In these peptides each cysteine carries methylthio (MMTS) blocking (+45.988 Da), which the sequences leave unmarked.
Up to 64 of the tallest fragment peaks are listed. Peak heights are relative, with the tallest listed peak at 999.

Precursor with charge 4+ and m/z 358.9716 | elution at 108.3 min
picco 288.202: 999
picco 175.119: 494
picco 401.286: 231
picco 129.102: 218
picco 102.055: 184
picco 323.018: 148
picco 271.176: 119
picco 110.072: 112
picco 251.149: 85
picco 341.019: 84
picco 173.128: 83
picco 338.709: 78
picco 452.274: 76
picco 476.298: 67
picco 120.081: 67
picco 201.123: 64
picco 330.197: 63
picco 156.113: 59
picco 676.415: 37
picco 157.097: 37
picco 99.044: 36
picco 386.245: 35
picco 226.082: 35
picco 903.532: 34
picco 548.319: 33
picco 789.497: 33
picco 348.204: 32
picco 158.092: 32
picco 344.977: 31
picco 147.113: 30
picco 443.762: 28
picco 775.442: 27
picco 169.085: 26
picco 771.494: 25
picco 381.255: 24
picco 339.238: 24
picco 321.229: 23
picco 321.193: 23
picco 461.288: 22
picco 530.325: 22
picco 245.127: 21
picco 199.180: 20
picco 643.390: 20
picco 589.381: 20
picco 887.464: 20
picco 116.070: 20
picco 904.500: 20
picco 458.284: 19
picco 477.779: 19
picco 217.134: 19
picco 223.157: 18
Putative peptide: KPLHLSLNEIIR
Match probability: 99%
Modifications: none
Monoisotopic mass: 1431.8562 Da
Precursor error: +0.8 ppm
Explained intensity: 75%
Cleavages seen: 9 of 11
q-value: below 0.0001
Organism: Saccharomyces cerevisiae
Residues the ladder does not order: K1-L3
Assignments: imm. E at 102.06, imm. H at 110.07, y1-NH3 at 158.09, internal LS-CO at 173.13, y1 at 175.12, internal LS at 201.12, internal LH-CO at 223.16, internal LH at 251.15, y2-NH3 at 271.18, y2 at 288.20, b3-H2O at 321.23, b6-NH3²⁺ at 330.20, b6²⁺ at 338.71, b3 at 339.24, internal PLH at 348.20, b7-H2O²⁺ at 386.25, y3 at 401.29, b8-NH3²⁺ at 443.76, b8²⁺ at 452.27, b4-H2O at 458.28, internal PLHL at 461.29, b4 at 476.30, y4 at 530.33, internal PLHLS at 548.32, b5 at 589.38, b6 at 676.42, b7 at 789.50, b8 at 903.53

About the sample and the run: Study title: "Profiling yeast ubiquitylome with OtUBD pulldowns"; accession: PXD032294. Derived from Saccharomyces cerevisiae. The enzyme used for digestion was trypsin. Instrument: Q Exactive.